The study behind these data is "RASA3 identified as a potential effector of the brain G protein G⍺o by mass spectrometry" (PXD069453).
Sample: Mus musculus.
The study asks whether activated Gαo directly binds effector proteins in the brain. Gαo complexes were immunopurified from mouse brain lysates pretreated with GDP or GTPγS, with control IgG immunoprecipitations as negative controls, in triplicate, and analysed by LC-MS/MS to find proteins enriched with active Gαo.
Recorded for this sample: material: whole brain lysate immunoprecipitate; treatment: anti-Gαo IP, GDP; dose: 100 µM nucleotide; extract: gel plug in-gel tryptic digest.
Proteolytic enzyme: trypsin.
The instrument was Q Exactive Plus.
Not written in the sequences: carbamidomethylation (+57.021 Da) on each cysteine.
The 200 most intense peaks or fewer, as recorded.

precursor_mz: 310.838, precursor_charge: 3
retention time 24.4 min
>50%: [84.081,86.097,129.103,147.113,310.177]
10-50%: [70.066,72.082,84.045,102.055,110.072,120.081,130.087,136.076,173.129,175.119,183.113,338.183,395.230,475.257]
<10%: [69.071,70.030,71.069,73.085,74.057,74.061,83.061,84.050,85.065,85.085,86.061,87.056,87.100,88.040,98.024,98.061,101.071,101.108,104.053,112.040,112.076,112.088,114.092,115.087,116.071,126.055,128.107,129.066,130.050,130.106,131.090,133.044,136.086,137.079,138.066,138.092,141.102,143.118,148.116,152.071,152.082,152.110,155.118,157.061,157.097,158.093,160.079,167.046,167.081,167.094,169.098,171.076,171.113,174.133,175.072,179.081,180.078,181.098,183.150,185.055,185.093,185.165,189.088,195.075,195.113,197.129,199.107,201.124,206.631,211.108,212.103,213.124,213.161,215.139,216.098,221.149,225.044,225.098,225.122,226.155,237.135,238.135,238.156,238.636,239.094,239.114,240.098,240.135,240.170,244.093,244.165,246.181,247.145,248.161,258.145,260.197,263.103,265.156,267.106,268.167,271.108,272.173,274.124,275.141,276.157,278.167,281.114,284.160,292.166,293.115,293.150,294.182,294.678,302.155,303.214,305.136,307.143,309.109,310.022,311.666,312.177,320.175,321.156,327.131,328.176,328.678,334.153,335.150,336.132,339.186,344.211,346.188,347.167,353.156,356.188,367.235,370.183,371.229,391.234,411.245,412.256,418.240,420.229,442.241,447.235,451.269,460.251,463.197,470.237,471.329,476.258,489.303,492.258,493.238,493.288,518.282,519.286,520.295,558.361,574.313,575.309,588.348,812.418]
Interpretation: NEVLGDRK (more likely than not, 70%) or none of these (less likely, 30%)
Measured neutral mass: 929.492 Da
Marked peaks:
147.113 y1
74.061 y1^2+
303.214 y2
152.110 y2^2+
418.240 y3
475.257 y4
238.135 y4^2+
588.348 y5
294.678 y5^2+
344.211 y6^2+
244.093 b2
129.103 y1-H2O
130.087 y1-NH3
87.056 a1
216.098 a2
442.241 internal LGDR
72.082 imm V
84.045 imm E-H2O
84.081 imm K-NH3
86.097 imm L/I
88.040 imm D
101.108 imm K
102.055 imm E
112.088 imm R-NH3
73.085 imm V iso1
85.085 imm K-NH3 iso1
87.100 imm L/I iso1
130.106 y1-H2O iso1
131.090 y1-NH3 iso1
148.116 y1 iso1
238.636 y4^2+ iso1
476.258 y4 iso1